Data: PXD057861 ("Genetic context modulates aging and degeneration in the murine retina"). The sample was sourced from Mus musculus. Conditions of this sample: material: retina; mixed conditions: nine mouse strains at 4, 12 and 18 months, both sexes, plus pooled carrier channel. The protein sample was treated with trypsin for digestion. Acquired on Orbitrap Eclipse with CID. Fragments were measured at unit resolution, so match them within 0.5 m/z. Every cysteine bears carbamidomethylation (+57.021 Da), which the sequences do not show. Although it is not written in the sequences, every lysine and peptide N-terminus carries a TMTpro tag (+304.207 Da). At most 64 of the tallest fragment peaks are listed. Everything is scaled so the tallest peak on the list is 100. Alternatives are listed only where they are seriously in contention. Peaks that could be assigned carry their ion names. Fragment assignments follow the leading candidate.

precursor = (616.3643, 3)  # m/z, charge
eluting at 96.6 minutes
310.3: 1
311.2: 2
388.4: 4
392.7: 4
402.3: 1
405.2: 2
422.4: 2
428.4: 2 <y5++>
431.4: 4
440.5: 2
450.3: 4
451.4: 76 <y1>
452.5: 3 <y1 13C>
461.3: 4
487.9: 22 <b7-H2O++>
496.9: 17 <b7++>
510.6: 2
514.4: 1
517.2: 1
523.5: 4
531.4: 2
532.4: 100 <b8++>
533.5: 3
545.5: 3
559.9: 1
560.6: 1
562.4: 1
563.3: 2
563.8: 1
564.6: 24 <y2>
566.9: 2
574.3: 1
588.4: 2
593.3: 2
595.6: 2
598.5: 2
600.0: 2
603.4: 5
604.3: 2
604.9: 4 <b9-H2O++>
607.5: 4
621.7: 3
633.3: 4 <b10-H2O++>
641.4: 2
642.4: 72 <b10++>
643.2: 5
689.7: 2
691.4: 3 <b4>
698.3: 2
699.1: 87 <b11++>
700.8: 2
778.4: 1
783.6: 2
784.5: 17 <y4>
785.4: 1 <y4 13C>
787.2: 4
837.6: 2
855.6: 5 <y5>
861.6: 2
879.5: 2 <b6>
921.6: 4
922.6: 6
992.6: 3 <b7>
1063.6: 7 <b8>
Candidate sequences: {"GSLESTLAYGLK": "high, 99%"}
Mods: only the fixed ones; Formula: C71[13C]14H141N15[15N]4O25; Calculated mass: 1846.0697 Da; Precursor error: +0.7 ppm; Explained intensity: 80%; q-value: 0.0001; Protein: Peripherin-2 (Prph2, P15499); Location: 124-135; Organism: Mus musculus; Neutral mass: 1846.071 Da; Residues whose order the peaks leave open: G1-E4, S5-T6, Y9-G10